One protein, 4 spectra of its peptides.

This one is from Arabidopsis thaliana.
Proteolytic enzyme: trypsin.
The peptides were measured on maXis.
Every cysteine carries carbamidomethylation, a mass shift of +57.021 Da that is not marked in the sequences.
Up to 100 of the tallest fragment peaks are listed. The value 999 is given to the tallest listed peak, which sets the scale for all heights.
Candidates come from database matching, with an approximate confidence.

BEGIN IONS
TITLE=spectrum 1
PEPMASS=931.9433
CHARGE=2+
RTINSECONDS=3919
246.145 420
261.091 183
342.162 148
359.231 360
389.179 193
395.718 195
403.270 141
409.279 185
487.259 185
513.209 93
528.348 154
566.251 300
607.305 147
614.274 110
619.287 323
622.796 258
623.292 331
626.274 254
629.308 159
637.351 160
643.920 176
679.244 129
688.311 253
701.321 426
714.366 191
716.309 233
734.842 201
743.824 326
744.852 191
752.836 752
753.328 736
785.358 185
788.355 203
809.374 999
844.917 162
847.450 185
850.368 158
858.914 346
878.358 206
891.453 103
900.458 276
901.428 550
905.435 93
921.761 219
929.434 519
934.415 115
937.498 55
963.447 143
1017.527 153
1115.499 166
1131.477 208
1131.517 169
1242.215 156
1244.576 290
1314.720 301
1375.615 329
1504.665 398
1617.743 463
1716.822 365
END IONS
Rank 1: RQSEEASIDDLMELVQ, probability 99%
Fragment matches: [(809.374, "b14++"), (752.836, "b13++"), (901.428, "b8"), (1617.743, "b14"), (701.321, "b6"), (246.145, "y2"), (1504.665, "b13"), (1716.822, "b15"), (359.231, "y3"), (858.914, "b15++"), (1375.615, "b12"), (743.824, "b13-H2O++"), (566.251, "b10++"), (1244.576, "b11"), (622.796, "b11++"), (688.311, "b12++"), (1131.477, "b10"), (788.355, "b7"), (487.259, "int(LMEL)"), (261.091, "int(ME)"), (614.274, "b11-NH3++")]

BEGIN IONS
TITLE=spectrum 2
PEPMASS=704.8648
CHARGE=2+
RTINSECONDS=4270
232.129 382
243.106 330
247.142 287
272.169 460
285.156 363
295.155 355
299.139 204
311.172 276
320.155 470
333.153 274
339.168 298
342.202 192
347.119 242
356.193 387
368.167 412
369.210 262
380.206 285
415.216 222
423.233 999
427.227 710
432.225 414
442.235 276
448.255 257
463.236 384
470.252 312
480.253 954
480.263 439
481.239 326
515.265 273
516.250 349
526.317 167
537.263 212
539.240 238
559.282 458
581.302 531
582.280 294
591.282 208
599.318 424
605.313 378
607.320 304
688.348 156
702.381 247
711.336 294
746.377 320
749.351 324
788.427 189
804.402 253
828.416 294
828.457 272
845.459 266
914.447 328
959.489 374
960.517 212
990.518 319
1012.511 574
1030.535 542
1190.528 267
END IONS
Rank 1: QNLAATFVNAFVN, probability 99%
Fragment matches: [(480.253, "b5-H2O"), (427.227, "b4"), (1012.511, "b10-H2O"), (1030.535, "b10"), (581.302, "b6-H2O"), (599.318, "b6"), (432.225, "y4-H2O"), (356.193, "b3"), (232.129, "y2"), (959.489, "b9"), (285.156, "int(VNA)"), (243.106, "b2"), (481.239, "b5-NH3"), (746.377, "b7"), (339.168, "b3-NH3"), (582.280, "b6-NH3"), (828.416, "b8-NH3"), (333.153, "int(NAF)"), (845.459, "b8")]

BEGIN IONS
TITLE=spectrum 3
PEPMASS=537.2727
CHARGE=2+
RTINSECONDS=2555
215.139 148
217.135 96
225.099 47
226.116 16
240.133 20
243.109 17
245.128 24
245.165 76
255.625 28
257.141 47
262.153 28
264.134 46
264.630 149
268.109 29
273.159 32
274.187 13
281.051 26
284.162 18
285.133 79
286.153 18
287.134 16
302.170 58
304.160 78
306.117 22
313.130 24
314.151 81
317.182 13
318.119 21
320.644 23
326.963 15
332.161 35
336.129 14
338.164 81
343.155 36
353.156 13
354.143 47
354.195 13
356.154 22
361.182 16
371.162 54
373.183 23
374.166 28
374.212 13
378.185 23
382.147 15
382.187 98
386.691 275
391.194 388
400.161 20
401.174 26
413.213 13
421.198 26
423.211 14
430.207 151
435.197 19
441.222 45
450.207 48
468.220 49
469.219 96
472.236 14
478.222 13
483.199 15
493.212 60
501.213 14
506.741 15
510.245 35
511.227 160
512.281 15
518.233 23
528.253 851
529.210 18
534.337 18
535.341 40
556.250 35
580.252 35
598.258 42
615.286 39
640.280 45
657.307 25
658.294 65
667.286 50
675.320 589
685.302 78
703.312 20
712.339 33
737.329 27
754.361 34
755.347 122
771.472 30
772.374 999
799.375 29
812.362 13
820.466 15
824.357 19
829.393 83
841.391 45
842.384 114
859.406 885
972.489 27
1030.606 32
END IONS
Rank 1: TLSPFHSER, probability 99%
Fragment matches: [(772.374, "y6"), (859.406, "y7"), (528.253, "y4"), (675.320, "y5"), (391.194, "y3"), (386.691, "y6++"), (511.227, "y4-NH3"), (430.207, "y7++"), (264.630, "y4++"), (215.139, "b2"), (755.347, "y6-NH3"), (842.384, "y7-NH3"), (382.187, "int(PFH)"), (217.135, "int(PF-CO)"), (469.219, "int(SPFH)"), (338.164, "y5++"), (314.151, "int(SPF-H2O)"), (285.133, "int(FH)"), (304.160, "y2"), (658.294, "y5-NH3"), (302.170, "b3"), (257.141, "int(FH-CO)"), (225.099, "int(HS)"), (354.143, "int(HSE)"), (841.391, "y7-H2O"), (598.258, "int(PFHSE)"), (510.245, "y4-H2O"), (332.161, "int(SPF)"), (754.361, "y6-H2O"), (255.625, "y4-H2O++"), (374.166, "y3-NH3"), (972.489, "y8"), (421.198, "y7-H2O++"), (657.307, "y5-H2O"), (245.128, "int(PF)"), (373.183, "y3-H2O"), (284.162, "b3-H2O"), (286.153, "y2-H2O"), (287.134, "y2-NH3"), (336.129, "int(HSE-H2O)"), (501.213, "int(FHSE)")]

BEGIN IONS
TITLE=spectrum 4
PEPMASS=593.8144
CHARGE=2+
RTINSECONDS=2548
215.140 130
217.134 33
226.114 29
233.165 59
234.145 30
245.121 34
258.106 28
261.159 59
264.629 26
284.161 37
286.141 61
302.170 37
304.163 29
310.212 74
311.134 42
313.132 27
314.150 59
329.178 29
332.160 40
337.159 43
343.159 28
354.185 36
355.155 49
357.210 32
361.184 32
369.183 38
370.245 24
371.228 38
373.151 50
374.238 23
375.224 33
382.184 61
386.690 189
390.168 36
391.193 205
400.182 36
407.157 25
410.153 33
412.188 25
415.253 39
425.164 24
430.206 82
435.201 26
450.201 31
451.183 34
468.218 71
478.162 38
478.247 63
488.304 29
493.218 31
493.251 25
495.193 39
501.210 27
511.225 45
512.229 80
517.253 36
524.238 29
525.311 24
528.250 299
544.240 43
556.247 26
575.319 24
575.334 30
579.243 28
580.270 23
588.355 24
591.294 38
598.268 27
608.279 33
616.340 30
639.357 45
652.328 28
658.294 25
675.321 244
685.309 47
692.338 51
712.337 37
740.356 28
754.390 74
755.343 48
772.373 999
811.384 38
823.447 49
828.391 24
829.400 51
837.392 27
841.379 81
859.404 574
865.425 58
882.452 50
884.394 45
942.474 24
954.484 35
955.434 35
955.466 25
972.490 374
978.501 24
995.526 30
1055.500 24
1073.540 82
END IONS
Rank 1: LTLSPFHSER, probability 99%
Fragment matches: [(772.373, "y6"), (859.404, "y7"), (972.490, "y8"), (528.250, "y4"), (675.321, "y5"), (391.193, "y3"), (386.690, "y6++"), (215.140, "b2"), (1073.540, "y9"), (430.206, "y7++"), (310.212, "b3-H2O"), (314.150, "int(SPF-H2O)"), (755.343, "y6-NH3"), (511.225, "y4-NH3"), (332.160, "int(SPF)"), (415.253, "b4"), (284.161, "int(TLS-H2O)"), (302.170, "int(TLS)"), (954.484, "y8-H2O"), (304.163, "y2"), (501.210, "int(FHSE)"), (658.294, "y5-NH3"), (955.466, "y8-NH3")]

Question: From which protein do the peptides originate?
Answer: 26S proteasome non-ATPase regulatory subunit 2 homolog A (RPN1A, Q9SIV2).

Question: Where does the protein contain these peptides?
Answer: RQSEEASIDDLMELVQ (169-184), QNLAATFVNAFVN (368-380), LTLSPFHSER (758-767), TLSPFHSER (759-767).

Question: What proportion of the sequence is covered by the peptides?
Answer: The peptides include 39 of the 891 residues of the protein (4%).